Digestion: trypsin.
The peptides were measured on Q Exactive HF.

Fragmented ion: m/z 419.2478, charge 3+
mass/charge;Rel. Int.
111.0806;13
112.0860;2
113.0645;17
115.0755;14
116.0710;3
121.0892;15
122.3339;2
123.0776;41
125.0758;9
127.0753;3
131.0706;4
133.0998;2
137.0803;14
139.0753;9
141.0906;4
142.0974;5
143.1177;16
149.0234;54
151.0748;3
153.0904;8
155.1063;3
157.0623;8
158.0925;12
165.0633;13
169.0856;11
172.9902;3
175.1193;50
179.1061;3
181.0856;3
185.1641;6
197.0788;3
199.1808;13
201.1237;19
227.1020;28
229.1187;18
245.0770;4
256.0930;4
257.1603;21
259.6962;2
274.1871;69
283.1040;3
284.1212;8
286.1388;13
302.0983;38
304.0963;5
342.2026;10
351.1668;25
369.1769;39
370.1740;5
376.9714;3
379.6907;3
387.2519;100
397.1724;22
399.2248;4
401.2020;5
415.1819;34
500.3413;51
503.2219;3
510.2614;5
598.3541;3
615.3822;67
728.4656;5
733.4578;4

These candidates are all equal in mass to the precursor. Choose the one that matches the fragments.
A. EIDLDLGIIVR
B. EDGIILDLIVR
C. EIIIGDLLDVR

B = EDGIILDLIVR.

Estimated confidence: firm, 99%
Marked peaks: immonium R-NH3 = 112.09; y1-NH3+ = 158.09; y1+ = 175.12; b2+ = 245.08; y2-NH3+ = 257.16; y2+ = 274.19; int DGI = 286.14; b3+ = 302.10; int ILD = 342.20; b4-H2O+ = 397.17; int DGII = 399.22; b4+ = 415.18; y5-NH3+ = 598.35; y5+ = 615.38; y6+ = 728.47